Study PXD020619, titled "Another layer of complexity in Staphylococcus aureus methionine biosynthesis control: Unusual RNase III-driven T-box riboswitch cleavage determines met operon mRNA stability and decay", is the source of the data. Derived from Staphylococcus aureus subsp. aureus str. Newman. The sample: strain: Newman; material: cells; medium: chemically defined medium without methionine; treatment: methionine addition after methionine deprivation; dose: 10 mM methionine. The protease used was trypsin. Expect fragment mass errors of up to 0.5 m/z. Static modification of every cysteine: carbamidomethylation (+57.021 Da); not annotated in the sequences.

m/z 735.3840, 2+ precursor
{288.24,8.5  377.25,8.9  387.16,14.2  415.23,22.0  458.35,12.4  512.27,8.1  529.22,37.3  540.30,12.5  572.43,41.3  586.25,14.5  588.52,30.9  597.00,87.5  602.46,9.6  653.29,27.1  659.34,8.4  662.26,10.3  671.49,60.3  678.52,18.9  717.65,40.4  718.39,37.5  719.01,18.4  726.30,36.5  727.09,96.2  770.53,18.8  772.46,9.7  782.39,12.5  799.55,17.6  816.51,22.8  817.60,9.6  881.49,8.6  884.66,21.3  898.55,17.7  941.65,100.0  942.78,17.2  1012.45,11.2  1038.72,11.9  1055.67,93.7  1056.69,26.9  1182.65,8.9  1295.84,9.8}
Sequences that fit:
1. GGYHNGNVVNGILR | 99%
Modifications: none; Calculated monoisotopic mass: 1468.7535 Da; Share of listed intensity explained: 68%; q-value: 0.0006; Source protein: 16S rRNA (cytosine(967)-C(5))-methyltransferase (NWMN_1127, A0A0H3KCD6); Residues: 108-121; Taxon: Staphylococcus aureus
Fragment assignments: 941.65 y9; 1055.67 y10; 597.00 y11++; 671.49 y6; 572.43 y5; 529.22 b5; 726.30 prec-H2O++; 1056.69 y10 13C; 415.23 b4; 884.66 y8; 678.52 y12++; 770.53 y7; 898.55 b9; 799.55 b8; 942.78 y9 13C; 586.25 b6; 387.16 a4; 782.39 b8-NH3; 458.35 y4; 1038.72 y10-NH3; 1012.45 b10; 1295.84 b13; 1182.65 b12; 881.49 b9-NH3; 288.24 y2; 512.27 b5-NH3